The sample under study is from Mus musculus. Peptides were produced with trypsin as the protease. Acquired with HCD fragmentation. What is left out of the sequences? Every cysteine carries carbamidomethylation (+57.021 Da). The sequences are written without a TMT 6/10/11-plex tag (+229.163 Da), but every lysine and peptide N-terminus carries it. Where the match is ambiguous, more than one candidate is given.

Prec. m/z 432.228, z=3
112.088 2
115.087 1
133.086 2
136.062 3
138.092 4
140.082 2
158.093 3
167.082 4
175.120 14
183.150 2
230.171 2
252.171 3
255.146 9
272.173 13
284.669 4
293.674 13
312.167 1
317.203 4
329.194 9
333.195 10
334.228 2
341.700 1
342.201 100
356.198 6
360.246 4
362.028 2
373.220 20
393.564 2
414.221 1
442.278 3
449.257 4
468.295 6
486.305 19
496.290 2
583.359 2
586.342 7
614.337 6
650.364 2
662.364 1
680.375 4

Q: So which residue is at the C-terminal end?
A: Arginine, i.e. R.

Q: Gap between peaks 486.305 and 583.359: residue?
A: The difference is 97.054, which corresponds to proline (P), residue mass 97.053.

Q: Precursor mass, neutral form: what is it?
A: Take the m/z, subtract 1.00728, multiply what remains by 3, and you get 1293.662 Da.

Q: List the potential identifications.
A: SDIS[+79.9663]PLTPR (confidence 0.99)

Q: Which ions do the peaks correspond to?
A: y1 = 175.120; y2 = 272.173; y3 = 373.220; y4 = 486.305; y5 = 583.359; b1 = 317.203; y1-17 = 158.093; y2-17 = 255.146; y3-17 = 356.198; y4-18 = 468.295; b2-18 = 414.221; b4-98 = 614.337; imm(R-17) = 112.088; tag ion = 230.171